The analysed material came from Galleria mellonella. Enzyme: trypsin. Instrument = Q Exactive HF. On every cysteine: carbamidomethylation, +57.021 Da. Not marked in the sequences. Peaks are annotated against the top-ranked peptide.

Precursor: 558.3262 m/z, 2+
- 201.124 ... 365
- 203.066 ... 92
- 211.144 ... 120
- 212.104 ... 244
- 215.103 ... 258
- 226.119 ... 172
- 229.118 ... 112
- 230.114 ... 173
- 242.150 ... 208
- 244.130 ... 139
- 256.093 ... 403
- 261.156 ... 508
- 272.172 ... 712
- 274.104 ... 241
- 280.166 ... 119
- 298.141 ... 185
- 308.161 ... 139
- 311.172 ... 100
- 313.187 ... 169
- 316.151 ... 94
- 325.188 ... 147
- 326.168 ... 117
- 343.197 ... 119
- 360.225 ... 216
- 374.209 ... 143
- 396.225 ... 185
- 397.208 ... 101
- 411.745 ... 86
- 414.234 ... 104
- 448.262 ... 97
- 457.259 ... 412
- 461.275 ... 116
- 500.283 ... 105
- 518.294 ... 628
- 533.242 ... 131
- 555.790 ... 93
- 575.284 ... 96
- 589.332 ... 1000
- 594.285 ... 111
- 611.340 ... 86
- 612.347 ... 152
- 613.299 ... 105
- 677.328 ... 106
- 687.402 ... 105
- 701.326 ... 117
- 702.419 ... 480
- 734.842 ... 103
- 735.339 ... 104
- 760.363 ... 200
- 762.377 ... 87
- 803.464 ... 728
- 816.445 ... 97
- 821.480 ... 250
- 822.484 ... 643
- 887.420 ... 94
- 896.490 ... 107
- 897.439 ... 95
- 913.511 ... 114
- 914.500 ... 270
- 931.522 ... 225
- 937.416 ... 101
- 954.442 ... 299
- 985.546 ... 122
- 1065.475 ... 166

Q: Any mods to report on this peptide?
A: None.

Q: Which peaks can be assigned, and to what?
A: 261.156 = y2 +NK, 360.225 = y3 +V, 461.275 = y4 +T, 518.294 = y5 +G, 589.332 = y6 +A, 702.419 = y7 +L, 803.464 = y8 +T, 931.522 = y9 +Q, 313.187 = b3 +ALQ, 414.234 = b4 +T, 244.130 = y2-NH3, 343.197 = y3-NH3, 500.283 = y5-H2O, 913.511 = y9-H2O, 914.500 = y9-NH3, 457.259 = y9-H2O++, 396.225 = b4-H2O, 397.208 = b4-NH3, 201.124 = int. TV, 212.104 = int. QT-H2O, 230.114 = int. QT, 242.150 = int. LQ

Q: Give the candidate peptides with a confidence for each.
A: ALQTLAGTVNK
Confidence: confident

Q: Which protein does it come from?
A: Centromere-associated protein E (LOC113516180, A0ABM3MUH8), residues 123 to 133.